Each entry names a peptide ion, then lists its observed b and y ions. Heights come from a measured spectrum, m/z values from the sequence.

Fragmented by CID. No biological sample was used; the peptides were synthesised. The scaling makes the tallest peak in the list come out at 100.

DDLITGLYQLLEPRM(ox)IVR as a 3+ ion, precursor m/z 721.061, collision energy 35
344.15:12 [b3];
394.23:9 [y6++];
457.23:9 [b4];
458.76:34 [y7++];
515.30:2 [y8++];
558.28:6 [b5];
571.84:2 [y9++];
615.30:1 [b6];
635.87:2 [y10++];
773.94:4 [y12++];
802.45:36 [y13++];
852.98:100 [y14++];
909.52:27 [y15++];
966.06:4 [y16++];
1245.67:12 [b11];
1374.72:1 [b12]

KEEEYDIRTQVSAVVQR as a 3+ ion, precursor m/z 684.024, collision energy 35
402.25:1 [y3];
501.31:1 [y4];
516.23:2 [b4];
572.35:5 [y5];
582.78:1 [b9++];
628.88:100 [y11++];
646.81:3 [b10++];
659.38:7 [y6];
696.34:1 [b11++];
739.86:1 [b12++];
758.45:4 [y7];
767.92:7 [y13++];
775.38:1 [b13++];
794.32:34 [b6];
824.91:3 [b14++];
832.44:13 [y14++];
874.45:2 [b15++];
886.51:2 [y8];
896.96:36 [y15++];
907.40:1 [b7];
938.48:2 [b16++];
961.48:55 [y16++];
987.56:2 [y9]

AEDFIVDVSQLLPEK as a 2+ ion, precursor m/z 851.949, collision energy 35
316.11:1 [b3];
373.21:73 [y3];
463.18:2 [b4];
486.29:42 [y4];
576.27:7 [b5];
599.38:6 [y5];
675.33:9 [b6];
727.43:9 [y6];
790.36:4 [b7];
814.47:20 [y7];
889.43:12 [b8];
913.54:5 [y8];
976.46:6 [b9];
1028.56:22 [y9];
1104.52:5 [b10];
1127.63:22 [y10];
1217.60:50 [b11];
1240.71:4 [y11];
1330.69:100 [b12];
1387.78:1 [y12];
1556.78:3 [b14]

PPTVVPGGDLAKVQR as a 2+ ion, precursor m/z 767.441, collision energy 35
296.16:3 [b3];
395.23:12 [b4];
494.30:23 [b5];
520.80:6 [y10++];
570.33:2 [y11++];
601.38:1 [y5];
670.39:3 [y13++];
705.39:1 [b8];
714.46:22 [y6];
718.91:8 [y14++];
820.42:11 [b9];
886.51:2 [y8];
933.50:3 [b10];
943.53:4 [y9];
1040.58:100 [y10];
1139.65:13 [y11];
1238.72:3 [y12];
1339.77:3 [y13]

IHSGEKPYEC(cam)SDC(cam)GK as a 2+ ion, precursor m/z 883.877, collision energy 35
251.15:6 [b2];
338.18:5 [b3];
364.16:24 [y3];
479.19:6 [y4];
524.25:27 [b5];
566.22:5 [y5];
652.34:29 [b6];
715.29:2 [y12++];
726.25:23 [y6];
758.81:42 [y13++];
810.82:13 [b14++];
827.34:23 [y14++];
855.30:11 [y7];
912.46:4 [b8];
1018.36:4 [y8];
1041.50:15 [b9];
1115.41:100 [y9];
1201.53:6 [b10];
1243.51:34 [y10];
1288.56:3 [b11];
1403.59:31 [b12];
1429.57:23 [y12];
1516.60:36 [y13];
1563.62:2 [b13]

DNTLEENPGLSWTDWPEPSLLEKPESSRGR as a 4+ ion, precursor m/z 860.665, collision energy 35
331.12:5 [b3];
394.70:1 [y7++];
424.57:1 [y11+++];
444.21:3 [b4];
453.58:2 [y12+++];
458.75:2 [y8++];
523.27:1 [y9++];
528.95:1 [y14+++];
561.30:13 [y15+++];
562.31:1 [y5];
573.25:4 [b5];
579.81:1 [y10++];
623.33:11 [y16+++];
636.36:3 [y11++];
661.67:4 [y17+++];
691.35:2 [y6];
695.35:7 [y18+++];
702.29:8 [b6];
728.40:15 [y13++];
757.38:21 [y19+++];
788.40:7 [y7];
792.92:8 [y14++];
816.34:16 [b7];
824.08:9 [y21+++];
841.45:100 [y15++];
843.09:17 [y22+++];
875.44:32 [y23+++];
913.39:28 [b8];
916.50:4 [y8];
934.49:35 [y16++];
956.47:41 [y25+++];
970.41:7 [b9];
992.00:31 [y17++];
999.48:97 [y26+++];
1037.18:68 [y27+++];
1042.52:37 [y18++];
1045.54:5 [y9];
1070.86:43 [y28+++];
1083.50:7 [b10];
1089.18:5 [b29+++];
1108.88:4 [y29+++];
1135.56:14 [y19++];
1158.62:3 [y10];
1170.53:6 [b11];
1179.08:9 [y20++];
1235.62:2 [y21++];
1271.71:1 [y11];
1555.26:3 [y27++];
1572.68:2 [b14]

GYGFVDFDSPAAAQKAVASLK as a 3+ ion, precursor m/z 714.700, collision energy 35
221.09:2 [b2];
278.11:4 [b3];
294.69:2 [y6++];
425.18:6 [b4];
524.25:10 [b5];
577.85:4 [y12++];
621.36:8 [y13++];
639.28:3 [b6];
678.88:10 [y14++];
752.41:21 [y15++];
786.35:3 [b7];
809.93:98 [y16++];
859.46:100 [y17++];
901.37:1 [b8];
932.99:13 [y18++];
961.50:58 [y19++]

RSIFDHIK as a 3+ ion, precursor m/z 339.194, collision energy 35
122.57:5 [b2++];
147.11:9 [y1];
199.13:34 [y3++];
244.14:13 [b2];
252.65:4 [b4++];
256.64:10 [y4++];
260.20:15 [y2];
310.16:2 [b5++];
330.18:73 [y5++];
357.22:100 [b3];
378.69:34 [b6++];
386.72:2 [y6++];
397.26:22 [y3];
430.24:3 [y7++];
435.24:15 [b7++];
504.29:11 [b4];
512.28:49 [y4];
619.32:25 [b5];
659.35:17 [y5];
756.38:2 [b6]

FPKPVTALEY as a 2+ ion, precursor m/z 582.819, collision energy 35
182.08:6 [y1];
245.13:2 [b2];
311.12:8 [y2];
371.22:5 [b7++];
373.22:5 [b3];
424.21:4 [y3];
427.76:22 [b8++];
460.76:5 [y8++];
470.28:7 [b4];
492.28:100 [b9++];
495.24:2 [y4];
509.28:24 [y9++];
569.34:11 [b5];
596.29:2 [y5];
670.39:6 [b6];
695.36:1 [y6];
741.43:18 [b7];
792.41:4 [y7];
854.51:49 [b8];
920.51:3 [y8];
983.56:22 [b9]

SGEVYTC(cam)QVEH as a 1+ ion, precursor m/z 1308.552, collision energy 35
373.17:2 [b4];
384.19:3 [y3];
512.25:8 [y4];
536.24:7 [b5];
637.28:11 [b6];
672.28:33 [y5];
773.32:55 [y6];
797.31:11 [b7];
925.37:46 [b8];
936.39:68 [y7];
1024.44:100 [b9];
1035.46:53 [y8];
1153.48:81 [b10];
1164.50:15 [y9];
1221.52:4 [y10]